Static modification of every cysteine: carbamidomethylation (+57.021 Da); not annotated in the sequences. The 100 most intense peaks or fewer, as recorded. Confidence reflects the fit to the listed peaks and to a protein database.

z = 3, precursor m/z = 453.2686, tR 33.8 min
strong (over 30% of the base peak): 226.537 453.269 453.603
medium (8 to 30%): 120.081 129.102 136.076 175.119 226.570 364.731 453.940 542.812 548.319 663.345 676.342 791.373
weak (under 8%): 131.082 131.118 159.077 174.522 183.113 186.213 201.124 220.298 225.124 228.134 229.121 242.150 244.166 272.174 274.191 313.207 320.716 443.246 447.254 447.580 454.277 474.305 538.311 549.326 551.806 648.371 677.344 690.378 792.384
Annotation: y1 (175.119) | y2 (274.191) | y4 (474.305) | y6 (690.378) | b2 (313.207) | b9²⁺ (542.812) | b4-NH3 (538.311) | p³⁺ (453.269) | p³⁺ 13C (453.603) | p³⁺ 13C2 (453.940) | p³⁺ 13C3 (454.277)
Leading candidate: RRELLSELSVR (prob. 0.99)
Modified residues: none
Calculated monoisotopic mass: 1356.7837 Da
Matched intensity: 50%
Bond coverage: 5 of 10
Order not fixed by the main ion series: E3-L5, S6-E7, L8-S9

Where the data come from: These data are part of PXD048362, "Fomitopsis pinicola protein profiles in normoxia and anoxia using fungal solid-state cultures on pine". The sample comes from Fomitopsis pinicola. Enzyme: trypsin. Instrument for these spectra: Orbitrap Exploris 480.